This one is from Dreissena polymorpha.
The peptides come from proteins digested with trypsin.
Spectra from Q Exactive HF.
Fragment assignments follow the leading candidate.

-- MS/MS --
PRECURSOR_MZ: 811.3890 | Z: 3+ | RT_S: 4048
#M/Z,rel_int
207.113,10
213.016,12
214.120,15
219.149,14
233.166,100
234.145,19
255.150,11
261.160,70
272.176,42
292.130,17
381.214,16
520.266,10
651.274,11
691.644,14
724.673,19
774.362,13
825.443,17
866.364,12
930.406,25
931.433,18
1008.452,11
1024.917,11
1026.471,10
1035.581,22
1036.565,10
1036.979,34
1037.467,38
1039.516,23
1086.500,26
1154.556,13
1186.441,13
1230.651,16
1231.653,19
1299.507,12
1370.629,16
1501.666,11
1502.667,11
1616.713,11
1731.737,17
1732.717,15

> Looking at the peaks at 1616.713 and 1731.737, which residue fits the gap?
They sit 115.024 apart, and that matches aspartate (D) (residue mass 115.027).

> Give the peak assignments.
  234.145 y2
  381.214 y3
  1039.516 y8
  520.266 y8(2+)
  1154.556 y9
  1370.629 y11
  1501.666 y12
  1616.713 y13
  1731.737 y14
  866.364 y14(2+)
  930.406 y15(2+)
  1008.452 y17(2+)
  1036.979 y18(2+)
  691.644 y18(3+)
  1086.500 y19(2+)
  724.673 y19(3+)
  261.160 b2
  1026.471 b18(2+)
  233.166 a2
  214.120 int. VGG
  1502.667 y12+i

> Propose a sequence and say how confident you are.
{"LFVGGVKDDMSEDMIREEFSK": "99%"}